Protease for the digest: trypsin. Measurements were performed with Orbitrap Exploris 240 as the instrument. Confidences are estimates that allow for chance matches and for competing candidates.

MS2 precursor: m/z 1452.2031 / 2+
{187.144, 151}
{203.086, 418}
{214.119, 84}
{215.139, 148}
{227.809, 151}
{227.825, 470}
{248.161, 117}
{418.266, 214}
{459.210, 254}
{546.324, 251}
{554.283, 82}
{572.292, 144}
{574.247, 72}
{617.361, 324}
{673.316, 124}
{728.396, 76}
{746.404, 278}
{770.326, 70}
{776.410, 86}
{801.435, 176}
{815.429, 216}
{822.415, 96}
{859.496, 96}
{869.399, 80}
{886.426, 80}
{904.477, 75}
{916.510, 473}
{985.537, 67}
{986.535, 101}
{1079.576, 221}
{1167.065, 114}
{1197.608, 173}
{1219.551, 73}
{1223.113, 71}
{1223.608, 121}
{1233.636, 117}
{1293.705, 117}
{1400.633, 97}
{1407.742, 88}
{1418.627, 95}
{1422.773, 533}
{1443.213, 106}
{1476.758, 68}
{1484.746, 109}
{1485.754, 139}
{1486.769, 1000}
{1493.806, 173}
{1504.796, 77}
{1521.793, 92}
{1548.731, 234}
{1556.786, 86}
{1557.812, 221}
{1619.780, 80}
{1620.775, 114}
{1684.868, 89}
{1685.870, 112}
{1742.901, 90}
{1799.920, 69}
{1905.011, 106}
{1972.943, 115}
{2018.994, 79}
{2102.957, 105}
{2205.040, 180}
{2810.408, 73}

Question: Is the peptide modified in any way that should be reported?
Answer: No, nothing to report.

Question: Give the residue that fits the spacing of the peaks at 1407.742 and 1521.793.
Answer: The observed gap, 114.051, agrees with the residue mass of asparagine (N), 114.043.

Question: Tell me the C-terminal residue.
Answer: Lysine (K)

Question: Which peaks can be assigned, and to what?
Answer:
* 248.161 = y2 +TK
* 418.266 = y4 +GL
* 546.324 = y6 +GA
* 617.361 = y7 +A
* 746.404 = y8 +E
* 859.496 = y9 +I
* 916.510 = y10 +G
* 1079.576 = y11 +Y
* 1293.705 = y13 +TL
* 1407.742 = y14 +N
* 1521.793 = y15 +N
* 1684.868 = y16 +Y
* 2102.957 = y20
* 1223.113 = y23++ +LKT
* 215.139 = b2 +TI
* 459.210 = b4 +ED
* 572.292 = b5 +L
* 801.435 = b7 +KT
* 1219.551 = b11
* 728.396 = y8-H2O
* 554.283 = b5-H2O
* 187.144 = a2
* 1223.608 = y23++ iso1
* 1685.870 = y16 iso1

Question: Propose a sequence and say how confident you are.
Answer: TIEDLKTMGDDYNNTLYGIEAGAGLTK (prob. 0.99)

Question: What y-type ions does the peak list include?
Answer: y2, y4, y6, y7, y8, y9, y10, y11, y13, y14, y15, y16, y20 and y23.

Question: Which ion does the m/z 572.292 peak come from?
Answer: m/z 572.292 is due to b5, that is, the first 5 residues (TIEDL), charge 1+.